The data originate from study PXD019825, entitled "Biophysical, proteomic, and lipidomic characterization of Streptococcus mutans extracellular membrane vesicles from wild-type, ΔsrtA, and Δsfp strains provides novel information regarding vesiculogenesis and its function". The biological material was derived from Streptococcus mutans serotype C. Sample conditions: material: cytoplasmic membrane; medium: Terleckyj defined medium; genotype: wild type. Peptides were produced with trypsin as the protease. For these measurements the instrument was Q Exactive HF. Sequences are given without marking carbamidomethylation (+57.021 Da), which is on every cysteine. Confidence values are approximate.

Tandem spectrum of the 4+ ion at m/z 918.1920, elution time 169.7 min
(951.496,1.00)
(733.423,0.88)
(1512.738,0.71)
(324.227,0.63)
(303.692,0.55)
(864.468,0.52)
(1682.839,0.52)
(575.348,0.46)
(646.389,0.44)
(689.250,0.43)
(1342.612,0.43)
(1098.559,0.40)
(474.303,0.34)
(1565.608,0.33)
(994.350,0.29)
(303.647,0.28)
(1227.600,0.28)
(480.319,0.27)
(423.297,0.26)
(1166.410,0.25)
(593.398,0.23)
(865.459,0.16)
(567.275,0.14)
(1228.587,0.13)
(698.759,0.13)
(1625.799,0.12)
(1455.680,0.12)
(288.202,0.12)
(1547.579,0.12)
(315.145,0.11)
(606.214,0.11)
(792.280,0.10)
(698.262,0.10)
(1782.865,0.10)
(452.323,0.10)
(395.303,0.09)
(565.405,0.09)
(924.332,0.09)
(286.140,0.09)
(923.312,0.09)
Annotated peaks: 288.20 y2, 474.30 y4, 575.35 y5, 646.39 y6, 733.42 y7, 864.47 y8, 951.50 y9, 1098.56 y10, 1227.60 y11, 1342.61 y12, 1512.74 y14, 1625.80 y15, 1682.84 y16, 315.15 b3, 606.21 b5, 792.28 b7, 923.31 b8, 994.35 b9, 1166.41 b11, 1565.61 b15, 1547.58 b15-H2O, 286.14 int GLD, 324.23 int PLL, 423.30 int VPLL, 480.32 int PLLVG, 593.40 int PLLVGI
Call: WAGMCGEMAGDQTAVPLLVGIGLDEFSMSATSVLR
P(correct): 99%
Mods: only the fixed ones; Molecular formula: C158H253N41O51S4; Mass error: +1.1 ppm; Share of listed intensity explained: 78%; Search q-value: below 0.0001; Source protein: Phosphoenolpyruvate-protein phosphotransferase (ptsI, P45595); Protein positions: 502-536; Protein's organism: Streptococcus mutans; Measured neutral mass: 3668.739 Da